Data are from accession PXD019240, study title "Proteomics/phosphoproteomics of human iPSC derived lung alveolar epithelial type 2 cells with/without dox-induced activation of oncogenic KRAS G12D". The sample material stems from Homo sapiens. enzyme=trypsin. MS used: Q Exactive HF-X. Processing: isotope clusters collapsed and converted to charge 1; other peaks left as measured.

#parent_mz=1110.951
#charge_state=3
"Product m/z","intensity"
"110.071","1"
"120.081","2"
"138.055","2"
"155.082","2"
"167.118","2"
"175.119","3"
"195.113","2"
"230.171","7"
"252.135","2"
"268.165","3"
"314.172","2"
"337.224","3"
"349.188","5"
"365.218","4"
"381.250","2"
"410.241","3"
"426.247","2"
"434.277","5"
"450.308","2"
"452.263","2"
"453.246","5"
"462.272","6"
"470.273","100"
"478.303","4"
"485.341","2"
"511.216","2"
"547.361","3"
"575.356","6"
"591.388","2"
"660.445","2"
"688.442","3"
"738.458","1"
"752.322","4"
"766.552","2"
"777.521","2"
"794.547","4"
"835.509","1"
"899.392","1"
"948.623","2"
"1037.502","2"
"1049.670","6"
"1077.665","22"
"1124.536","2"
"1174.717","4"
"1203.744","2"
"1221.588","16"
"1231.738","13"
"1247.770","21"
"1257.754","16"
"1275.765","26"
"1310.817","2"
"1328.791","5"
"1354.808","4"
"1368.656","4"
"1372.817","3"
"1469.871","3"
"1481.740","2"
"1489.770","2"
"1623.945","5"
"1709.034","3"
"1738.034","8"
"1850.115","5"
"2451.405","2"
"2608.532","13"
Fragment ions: 175.119 (y1) | 470.273 (y4) | 1037.502 (y11) | 1124.536 (y12) | 1221.588 (y13) | 1368.656 (y14) | 1481.740 (y15) | 485.341 (b2) | 794.547 (b5) | 948.623 (b7) | 1077.665 (b8) | 1174.717 (b9) | 1275.765 (b10) | 1372.817 (b11) | 1469.871 (b12) | 1623.945 (b14) | 1850.115 (b16) | 452.263 (y4-H2O) | 453.246 (y4-NH3) | 777.521 (b5-NH3) | 1257.754 (b10-H2O) | 1354.808 (b11-H2O) | 766.552 (a5) | 1049.670 (a8) | 1247.770 (a10) | 155.082 (PG internal) | 167.118 (PP-CO internal) | 195.113 (PP internal) | 252.135 (PPG internal) | 268.165 (LPG internal) | 349.188 (PPPG internal) | 365.218 (PPGL internal) | 381.250 (PGLL internal) | 462.272 (PPPGL internal) | 478.303 (PPGLL internal) | 511.216 (PGGPSD internal) | 575.356 (PPPGLL internal) | 591.388 (PPGLLL internal) | 120.081 (immonium F) | 230.171 (intact tag)
Likeliest peptide: [+229.1629]-VRPVLPGEPTPPPGLLLFPSGPGGPSDPPTR (prob. 99%)
Mods: a TMT 6/10/11-plex tag on the N-terminus
Calculated monoisotopic mass: 3329.8339 Da
Explained intensity: 79%
Cleavages seen: 16 of 30
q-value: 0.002
Protein's organism: Homo sapiens
Measured neutral mass: 3329.831 Da